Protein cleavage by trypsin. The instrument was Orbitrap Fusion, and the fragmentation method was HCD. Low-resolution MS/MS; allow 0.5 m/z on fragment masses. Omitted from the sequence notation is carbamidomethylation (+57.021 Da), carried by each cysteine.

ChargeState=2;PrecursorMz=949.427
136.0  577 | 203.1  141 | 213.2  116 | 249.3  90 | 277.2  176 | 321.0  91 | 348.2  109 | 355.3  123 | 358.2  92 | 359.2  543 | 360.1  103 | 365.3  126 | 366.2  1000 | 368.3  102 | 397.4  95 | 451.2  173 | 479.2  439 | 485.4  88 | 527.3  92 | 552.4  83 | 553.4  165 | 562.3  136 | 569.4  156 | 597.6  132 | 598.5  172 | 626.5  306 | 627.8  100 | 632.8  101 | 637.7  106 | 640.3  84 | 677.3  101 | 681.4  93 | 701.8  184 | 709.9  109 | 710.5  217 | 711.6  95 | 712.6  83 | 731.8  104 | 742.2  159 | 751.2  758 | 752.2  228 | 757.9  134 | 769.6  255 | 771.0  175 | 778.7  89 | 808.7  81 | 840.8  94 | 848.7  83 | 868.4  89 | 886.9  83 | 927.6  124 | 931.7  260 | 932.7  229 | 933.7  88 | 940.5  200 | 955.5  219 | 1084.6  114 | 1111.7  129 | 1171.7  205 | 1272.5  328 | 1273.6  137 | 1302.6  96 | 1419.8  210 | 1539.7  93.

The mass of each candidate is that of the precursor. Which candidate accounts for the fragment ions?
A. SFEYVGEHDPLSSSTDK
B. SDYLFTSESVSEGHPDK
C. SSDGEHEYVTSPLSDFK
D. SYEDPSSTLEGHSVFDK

B

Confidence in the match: firm
Identified fragments: 366.2 [b3], 136.0 [imm(Y)], 359.2 [y3], 479.2 [b4], 1272.5 [y12], 626.5 [b5], 769.6 [y7], 955.5 [y9], 710.5 [y13++], 1419.8 [y13], 1171.7 [y11], 940.5 [precursor-H2O++], 451.2 [a4], 598.5 [a5], 553.4 [y5], 203.1 [b2], 1273.6 [y12 isotope], 1111.7 [b10-H2O], 1084.6 [y10], 348.2 [b3-H2O], 360.1 [y3 isotope], 1539.7 [b14], 868.4 [y8], 848.7 [y15++]